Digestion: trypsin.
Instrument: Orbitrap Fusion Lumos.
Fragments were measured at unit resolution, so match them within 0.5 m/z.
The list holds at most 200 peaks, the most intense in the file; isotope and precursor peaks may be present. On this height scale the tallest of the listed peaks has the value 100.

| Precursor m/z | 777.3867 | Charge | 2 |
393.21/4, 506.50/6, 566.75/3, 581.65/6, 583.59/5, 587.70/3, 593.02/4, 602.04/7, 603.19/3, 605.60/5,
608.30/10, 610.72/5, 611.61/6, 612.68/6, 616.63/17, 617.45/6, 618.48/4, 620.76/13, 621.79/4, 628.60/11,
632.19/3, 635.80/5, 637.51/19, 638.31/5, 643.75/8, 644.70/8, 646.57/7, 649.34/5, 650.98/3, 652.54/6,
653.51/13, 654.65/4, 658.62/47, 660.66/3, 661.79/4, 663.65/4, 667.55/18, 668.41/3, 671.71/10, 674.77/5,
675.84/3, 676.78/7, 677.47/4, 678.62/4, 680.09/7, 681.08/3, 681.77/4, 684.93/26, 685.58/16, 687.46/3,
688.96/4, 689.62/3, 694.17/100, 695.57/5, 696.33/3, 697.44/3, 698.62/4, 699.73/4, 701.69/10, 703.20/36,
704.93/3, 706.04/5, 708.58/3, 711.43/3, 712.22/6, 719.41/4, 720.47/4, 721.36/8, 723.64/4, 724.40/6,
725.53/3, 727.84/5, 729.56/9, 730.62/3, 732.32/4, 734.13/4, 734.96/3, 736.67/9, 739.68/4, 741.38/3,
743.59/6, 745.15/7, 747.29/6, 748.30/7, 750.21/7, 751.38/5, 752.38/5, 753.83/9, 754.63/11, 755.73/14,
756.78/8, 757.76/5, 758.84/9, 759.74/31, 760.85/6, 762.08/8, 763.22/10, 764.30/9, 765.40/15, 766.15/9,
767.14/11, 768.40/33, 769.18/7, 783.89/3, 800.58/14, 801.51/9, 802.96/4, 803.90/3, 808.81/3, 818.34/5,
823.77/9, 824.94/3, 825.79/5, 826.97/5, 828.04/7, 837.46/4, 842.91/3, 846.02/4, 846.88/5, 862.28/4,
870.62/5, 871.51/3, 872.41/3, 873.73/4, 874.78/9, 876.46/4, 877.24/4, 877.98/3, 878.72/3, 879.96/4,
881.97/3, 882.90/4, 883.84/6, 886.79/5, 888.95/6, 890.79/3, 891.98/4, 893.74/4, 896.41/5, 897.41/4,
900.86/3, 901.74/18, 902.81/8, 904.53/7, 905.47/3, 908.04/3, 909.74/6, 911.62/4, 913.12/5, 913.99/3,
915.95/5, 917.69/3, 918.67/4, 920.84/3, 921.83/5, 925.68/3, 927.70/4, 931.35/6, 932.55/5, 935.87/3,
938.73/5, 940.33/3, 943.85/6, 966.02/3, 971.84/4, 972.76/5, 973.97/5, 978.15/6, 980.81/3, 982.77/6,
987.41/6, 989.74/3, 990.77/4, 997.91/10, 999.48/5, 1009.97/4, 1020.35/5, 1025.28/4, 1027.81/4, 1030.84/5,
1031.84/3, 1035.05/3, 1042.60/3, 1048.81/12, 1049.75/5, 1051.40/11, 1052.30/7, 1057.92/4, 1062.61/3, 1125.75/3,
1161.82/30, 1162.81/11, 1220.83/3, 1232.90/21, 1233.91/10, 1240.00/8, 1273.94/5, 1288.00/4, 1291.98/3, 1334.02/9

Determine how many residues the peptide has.
14 amino acid residues.

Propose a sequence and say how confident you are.
YHTDVLATFIATAM
Confidence: very high, 99%

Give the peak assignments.
| m/z | ion |
|---|---|
| 506.50 | y_5 |
| 616.63 | b_5 |
| 617.45 | b_5 M+1 |
| 653.51 | y_6 |
| 654.65 | y_6 M+1 |
| 658.62 | b_12-H2O++ |
| 667.55 | b_12++ |
| 694.17 | b_13-H2O++ |
| 701.69 | a_6 |
| 703.20 | b_13++ |
| 729.56 | b_6 |
| 730.62 | b_6 M+1 |
| 754.63 | y_7 |
| 768.40 | prec-H2O++ |
| 800.58 | b_7 |
| 801.51 | b_7 M+1 |
| 901.74 | b_8 |
| 902.81 | b_8 M+1 |
| 938.73 | y_9 |
| 1048.81 | b_9 |
| 1049.75 | b_9 M+1 |
| 1161.82 | b_10 |
| 1162.81 | b_10 M+1 |
| 1232.90 | b_11 |
| 1233.91 | b_11 M+1 |
| 1334.02 | b_12 |

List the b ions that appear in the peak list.
b5, b6, b7, b8, b9, b10, b11, b12 and b13.